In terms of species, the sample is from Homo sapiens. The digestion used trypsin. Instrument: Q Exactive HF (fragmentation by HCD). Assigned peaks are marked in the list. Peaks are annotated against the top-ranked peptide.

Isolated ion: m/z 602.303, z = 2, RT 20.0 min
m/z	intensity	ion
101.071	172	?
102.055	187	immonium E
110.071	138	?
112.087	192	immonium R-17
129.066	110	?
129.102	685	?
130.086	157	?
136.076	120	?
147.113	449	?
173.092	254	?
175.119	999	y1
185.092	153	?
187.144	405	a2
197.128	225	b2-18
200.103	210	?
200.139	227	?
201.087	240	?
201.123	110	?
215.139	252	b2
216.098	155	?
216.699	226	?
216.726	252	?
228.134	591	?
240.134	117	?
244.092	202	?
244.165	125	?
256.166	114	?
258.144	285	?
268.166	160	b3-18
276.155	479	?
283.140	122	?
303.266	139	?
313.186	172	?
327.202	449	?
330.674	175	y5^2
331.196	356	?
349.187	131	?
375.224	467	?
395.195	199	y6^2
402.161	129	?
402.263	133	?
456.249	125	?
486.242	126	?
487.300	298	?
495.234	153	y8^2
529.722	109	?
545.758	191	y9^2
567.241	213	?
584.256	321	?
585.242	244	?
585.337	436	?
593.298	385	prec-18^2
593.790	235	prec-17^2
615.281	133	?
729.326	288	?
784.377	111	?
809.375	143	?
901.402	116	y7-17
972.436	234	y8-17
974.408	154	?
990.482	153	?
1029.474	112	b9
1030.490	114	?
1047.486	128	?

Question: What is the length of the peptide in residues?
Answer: Its length is 10 residues.

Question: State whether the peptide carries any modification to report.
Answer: Negative.

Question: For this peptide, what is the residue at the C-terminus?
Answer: Arginine (R)

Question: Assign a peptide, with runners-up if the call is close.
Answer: LTAEEEEARR (prob. 0.99)

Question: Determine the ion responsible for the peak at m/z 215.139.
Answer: That's b2 at m/z 215.139, in other words the first 2 residues (LT), charge 1+.

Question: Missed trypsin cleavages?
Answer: 1 in total, after R9.

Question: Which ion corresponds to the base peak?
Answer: m/z 175.119 = y1; the last residue (R), charge 1+.